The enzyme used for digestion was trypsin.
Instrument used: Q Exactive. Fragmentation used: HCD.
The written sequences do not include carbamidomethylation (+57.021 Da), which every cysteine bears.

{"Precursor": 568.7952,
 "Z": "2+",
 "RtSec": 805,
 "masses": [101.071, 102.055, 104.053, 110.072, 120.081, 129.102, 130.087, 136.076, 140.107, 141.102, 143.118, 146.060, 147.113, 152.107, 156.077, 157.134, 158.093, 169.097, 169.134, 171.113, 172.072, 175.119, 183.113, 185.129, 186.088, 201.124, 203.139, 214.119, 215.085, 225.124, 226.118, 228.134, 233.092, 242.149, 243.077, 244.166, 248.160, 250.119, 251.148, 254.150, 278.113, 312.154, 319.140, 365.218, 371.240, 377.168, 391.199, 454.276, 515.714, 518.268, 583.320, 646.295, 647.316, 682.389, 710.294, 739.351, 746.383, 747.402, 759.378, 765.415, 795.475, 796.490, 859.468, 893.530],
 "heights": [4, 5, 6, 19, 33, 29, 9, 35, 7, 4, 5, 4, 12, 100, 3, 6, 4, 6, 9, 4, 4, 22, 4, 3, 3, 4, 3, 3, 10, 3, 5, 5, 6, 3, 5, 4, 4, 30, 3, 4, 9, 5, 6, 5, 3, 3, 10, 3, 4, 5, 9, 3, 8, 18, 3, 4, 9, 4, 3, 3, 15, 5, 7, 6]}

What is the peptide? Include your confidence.
NYLVEK[Crotonyl]M[Oxidation]R
Estimated probability: 90%

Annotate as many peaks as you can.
[(102.055, "imm. E"), (104.053, "imm. M"), (136.076, "imm. Y"), (158.093, "y1-17"), (175.119, "y1"), (250.119, "a2"), (278.113, "b2"), (391.199, "b3"), (454.276, "y3-64"), (518.268, "y3"), (583.320, "y4-64"), (647.316, "y4"), (682.389, "y5-64"), (746.383, "y5"), (795.475, "y6-64"), (859.468, "y6")]

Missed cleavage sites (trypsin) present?
None present.